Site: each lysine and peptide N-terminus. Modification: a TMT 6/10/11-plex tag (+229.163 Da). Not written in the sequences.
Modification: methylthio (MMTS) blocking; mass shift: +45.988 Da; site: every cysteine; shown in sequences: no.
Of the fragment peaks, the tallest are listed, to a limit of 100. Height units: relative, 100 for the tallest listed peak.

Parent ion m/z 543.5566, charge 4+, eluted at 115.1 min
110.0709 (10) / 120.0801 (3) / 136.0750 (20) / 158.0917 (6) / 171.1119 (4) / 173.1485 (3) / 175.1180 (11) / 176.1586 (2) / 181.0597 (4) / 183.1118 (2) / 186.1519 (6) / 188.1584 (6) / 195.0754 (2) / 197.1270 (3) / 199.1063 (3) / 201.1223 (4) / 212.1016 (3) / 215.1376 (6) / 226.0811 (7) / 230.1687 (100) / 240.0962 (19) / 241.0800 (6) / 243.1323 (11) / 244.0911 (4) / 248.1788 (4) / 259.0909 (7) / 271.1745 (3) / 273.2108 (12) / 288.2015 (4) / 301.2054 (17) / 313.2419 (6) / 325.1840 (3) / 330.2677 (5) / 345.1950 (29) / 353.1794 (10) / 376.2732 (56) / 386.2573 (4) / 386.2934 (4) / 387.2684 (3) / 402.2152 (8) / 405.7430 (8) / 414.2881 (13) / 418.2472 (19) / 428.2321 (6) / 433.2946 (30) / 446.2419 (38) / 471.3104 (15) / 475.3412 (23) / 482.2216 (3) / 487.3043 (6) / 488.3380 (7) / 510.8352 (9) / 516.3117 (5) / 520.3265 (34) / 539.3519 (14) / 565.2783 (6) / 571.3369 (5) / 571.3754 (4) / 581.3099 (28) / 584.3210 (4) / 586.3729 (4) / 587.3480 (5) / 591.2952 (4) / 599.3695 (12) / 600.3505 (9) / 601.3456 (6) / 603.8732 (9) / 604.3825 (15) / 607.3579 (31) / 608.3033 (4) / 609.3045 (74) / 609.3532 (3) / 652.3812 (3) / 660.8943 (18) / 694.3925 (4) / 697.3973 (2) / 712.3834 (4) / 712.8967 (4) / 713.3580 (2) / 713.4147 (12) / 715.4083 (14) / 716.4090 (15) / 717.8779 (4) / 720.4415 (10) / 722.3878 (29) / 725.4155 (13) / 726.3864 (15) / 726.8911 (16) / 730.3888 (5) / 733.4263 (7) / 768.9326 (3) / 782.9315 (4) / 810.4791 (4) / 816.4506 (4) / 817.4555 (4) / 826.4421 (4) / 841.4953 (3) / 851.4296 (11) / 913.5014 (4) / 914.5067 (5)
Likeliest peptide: DTYLENEKLSSGK (0.50) / DTYIENEKLSSGK (0.50)
Peak labels, assuming the first:
230.17	tag ion
609.30	b3
376.27	y1
446.24	b2
520.33	y3
607.36	y4
433.29	y2
722.39	b4
345.20	b1
581.31	a3
136.08	immonium Y
418.25	a2
660.89	y8^2
726.89	b8^2 13C
726.39	b8^2
716.41	y9-18^2
539.35	y6^2
725.42	y9^2
243.13	int(LE)
851.43	b5
720.44	y5
603.87	y7^2
226.08	int(EN-18)
428.23	b2-18
601.35	int(NEK)
215.14	int(LE-28)
487.30	int(EK)
730.39	int(ENEK)
201.12	int(LS)
244.09	int(EN)
826.44	b10^2
694.39	a4
591.30	b3-18
782.93	b9^2
717.88	b8-17^2
652.38	y8-17^2
183.11	int(LS-18)
Likely interfering peptide: ALGQNPTQAEVLR/3 at m/z 542.64, with y1 175.12, y2 288.20, y3 387.27, b2 414.29, b3 471.31, y4 516.31, y5 587.35, b4 599.37, b5 713.41, y6 715.41, y7 816.45, y8 913.50

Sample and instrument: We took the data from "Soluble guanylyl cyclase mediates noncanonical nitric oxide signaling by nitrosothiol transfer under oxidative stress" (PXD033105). Species in the dataset: Mus musculus and Rattus norvegicus. Proteins were digested with trypsin. Note that the instrument was Q Exactive HF.